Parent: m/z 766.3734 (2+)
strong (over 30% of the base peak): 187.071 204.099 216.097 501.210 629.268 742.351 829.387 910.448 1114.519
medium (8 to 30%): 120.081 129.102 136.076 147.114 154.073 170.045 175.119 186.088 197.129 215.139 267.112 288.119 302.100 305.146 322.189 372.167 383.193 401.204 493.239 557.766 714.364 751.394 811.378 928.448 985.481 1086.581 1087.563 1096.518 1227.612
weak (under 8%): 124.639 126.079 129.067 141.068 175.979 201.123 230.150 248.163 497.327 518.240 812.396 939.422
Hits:
#1 AYHEQISVGEITNA (99%)
Chemical formula: C66H102N18O24
Mass error: +0.5 ppm
Cleavages seen: 10 of 13
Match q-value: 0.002
Order taken from the database: A1-H3, N13-A14
Ions assigned:
y2 204.10
y3 305.15
b3 372.17
b4 501.21
b5 629.27
b6 742.35
b7 829.39
b8 928.45
b9 985.48
b9 2+ 493.24
b10 1114.52
b10 2+ 557.77
b11 1227.61
y2-H2O 186.09
y2-NH3 187.07
y3-NH3 288.12
y4-NH3 401.20
b7-H2O 811.38
b8-H2O 910.45
b10-H2O 1096.52
int(IT-H2O) 197.13
int(IS) 201.12
int(IT) 215.14
int(TN) 216.10
Y immonium 136.08

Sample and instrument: Proteins were proteolysed with trypsin. Analysis was carried out on Q Exactive HF.